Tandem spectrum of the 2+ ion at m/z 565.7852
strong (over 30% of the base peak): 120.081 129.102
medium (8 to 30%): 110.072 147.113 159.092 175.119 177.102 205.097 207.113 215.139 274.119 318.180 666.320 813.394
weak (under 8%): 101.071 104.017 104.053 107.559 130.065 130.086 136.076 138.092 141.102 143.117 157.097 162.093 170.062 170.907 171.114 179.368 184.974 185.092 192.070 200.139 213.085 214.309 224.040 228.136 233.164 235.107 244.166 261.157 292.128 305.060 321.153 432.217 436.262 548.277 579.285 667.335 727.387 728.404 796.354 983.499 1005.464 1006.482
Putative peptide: FGIFSFNGNK (confident)
Modified residues: none
Formula: C54H75N13O14
Theoretical neutral mass: 1129.5556 Da
Error: +0.2 ppm
Explained intensity: 56%
Source protein: Putative pyridoxal phosphate-dependent aminotransferase EpsN (epsN, Q795J3)
Protein's organism: Bacillus subtilis
Neutral mass: 1129.556 Da
Peak identities: 147.113 y1 +K; 261.157 y2 +N; 432.217 y4 +NG; 579.285 y5 +F; 666.320 y6 +S; 983.499 y9 +GIF; 205.097 b2 +FG; 318.180 b3 +I; 813.394 b7; 129.102 y1-H2O; 130.086 y1-NH3; 796.354 b7-NH3; 177.102 a2; 143.117 internal GI-CO; 171.114 internal GI; 207.113 internal FS-CO; 235.107 internal FS; 120.081 F immonium

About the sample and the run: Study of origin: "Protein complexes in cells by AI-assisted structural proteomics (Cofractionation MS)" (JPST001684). Taxonomy: Bacillus subtilis subsp. subtilis str. 168. Recorded for this sample: strain: 168. Proteolysis was carried out with trypsin. MS/MS acquired on Q Exactive.